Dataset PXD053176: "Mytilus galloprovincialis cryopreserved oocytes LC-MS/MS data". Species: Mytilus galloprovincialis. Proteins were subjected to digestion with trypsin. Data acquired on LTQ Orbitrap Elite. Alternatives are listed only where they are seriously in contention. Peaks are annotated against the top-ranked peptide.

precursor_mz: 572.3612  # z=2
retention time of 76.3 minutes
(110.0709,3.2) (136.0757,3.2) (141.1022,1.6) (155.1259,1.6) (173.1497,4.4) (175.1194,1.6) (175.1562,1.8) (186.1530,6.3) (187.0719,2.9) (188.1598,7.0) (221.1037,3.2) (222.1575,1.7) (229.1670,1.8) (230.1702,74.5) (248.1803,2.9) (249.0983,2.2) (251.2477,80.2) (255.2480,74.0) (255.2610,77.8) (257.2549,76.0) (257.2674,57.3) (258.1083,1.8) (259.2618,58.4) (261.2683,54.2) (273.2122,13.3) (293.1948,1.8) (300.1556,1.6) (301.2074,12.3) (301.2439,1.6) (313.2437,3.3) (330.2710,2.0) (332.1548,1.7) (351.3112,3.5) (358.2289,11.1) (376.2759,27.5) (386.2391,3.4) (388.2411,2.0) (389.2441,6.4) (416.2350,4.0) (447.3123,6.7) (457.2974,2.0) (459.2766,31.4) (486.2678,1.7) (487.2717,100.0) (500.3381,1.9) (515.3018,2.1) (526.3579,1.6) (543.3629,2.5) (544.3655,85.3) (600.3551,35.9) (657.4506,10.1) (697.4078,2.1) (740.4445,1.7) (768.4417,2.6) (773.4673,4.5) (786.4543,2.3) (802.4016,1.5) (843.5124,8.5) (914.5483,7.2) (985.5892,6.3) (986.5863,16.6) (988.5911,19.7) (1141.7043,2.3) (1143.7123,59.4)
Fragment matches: 376.2759 = y(1)+ +K[TMT6plex], 447.3123 = y(2)+ +A, 544.3655 = y(3)+ +P, 657.4506 = y(4)+ +I, 843.5124 = y(6)+ +GE, 301.2074 = b(1)+ +[TMT6plex]-A, 358.2289 = b(2)+ +G, 487.2717 = b(3)+ +E, 600.3551 = b(4)+ +I, 697.4078 = b(5)+ +P, 768.4417 = b(6)+ +A, 526.3579 = y(3)-H2O+, 273.2122 = a(1)+, 459.2766 = a(3)+, 1143.7123 = parent+, 300.1556 = internal GEI, 230.1702 = whole tag
Assignment: [TMT6plex]-AGEIPAK[TMT6plex] (confidence 0.99)
Mods: a TMT 6/10/11-plex tag on the N-terminus and a TMT 6/10/11-plex tag on K7
Molecular formula: C46[13C]8H92N10[15N]2O14
Intensity explained: 44%
Protein: NADH dehydrogenase [ubiquinone] 1 beta subcomplex subunit 4 (MGAL_10B013006, A0A8B6D1E5)
Location: 110-116
Neutral mass: 1142.708 Da